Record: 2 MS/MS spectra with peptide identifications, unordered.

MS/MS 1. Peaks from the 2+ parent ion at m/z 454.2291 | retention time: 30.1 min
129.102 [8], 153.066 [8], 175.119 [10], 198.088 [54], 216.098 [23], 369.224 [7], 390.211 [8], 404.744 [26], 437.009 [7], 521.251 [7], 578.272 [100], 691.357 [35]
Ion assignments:
ion	m/z
y1 +R	175.119
y3 +SQ	390.211
y4 +M	521.251
y5 +G	578.272
y6 +L	691.357
b3 +GSA	216.098
b3-18	198.088
Proposed peptides:
  GSALGMSQR at M+1 0.99
Monoisotopic mass: 905.4389 Da
Matched intensity: 81%
Cleavages seen: 5 of 8
Source protein: Ubiquitin carboxyl-terminal hydrolase 43 (USP43, Q70EL4)
Taxon: Homo sapiens
Order not shown by the fragments: G1-A3, S7-Q8

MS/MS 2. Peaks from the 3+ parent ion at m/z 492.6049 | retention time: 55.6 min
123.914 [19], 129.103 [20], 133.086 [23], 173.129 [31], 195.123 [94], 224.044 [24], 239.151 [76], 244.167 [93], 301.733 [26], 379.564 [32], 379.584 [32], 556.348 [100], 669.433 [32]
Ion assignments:
ion	m/z
y2 +PK	244.167
y5 +ALQ	556.348
y6 +L	669.433
y1-18	129.103
Proposed peptides:
  KM[Oxidation]SIQDSLALQPK at M+1 0.90
Monoisotopic mass: 1473.7861 Da
Matched intensity: 41%
Cleavages seen: 3 of 12
Source protein: Pleckstrin homology-like domain family B member 2 (PHLDB2, Q86SQ0)
Taxon: Homo sapiens
Order not shown by the fragments: K1-S7, A9-Q11, P12-K13

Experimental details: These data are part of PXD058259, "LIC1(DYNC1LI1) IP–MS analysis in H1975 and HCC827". The sample material stems from Homo sapiens. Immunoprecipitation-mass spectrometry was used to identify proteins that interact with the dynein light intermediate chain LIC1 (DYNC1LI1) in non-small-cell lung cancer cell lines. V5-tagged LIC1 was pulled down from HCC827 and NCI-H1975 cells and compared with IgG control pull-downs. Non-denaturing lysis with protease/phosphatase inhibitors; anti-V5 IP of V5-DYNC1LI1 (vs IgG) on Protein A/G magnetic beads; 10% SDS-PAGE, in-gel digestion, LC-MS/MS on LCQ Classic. Sample conditions: strain: HCC827; material: cell lysate immunoprecipitate; extract: anti-V5 immunoprecipitation, in-gel digest. The protein sample was treated with trypsin for digestion. Fragmentation by HCD.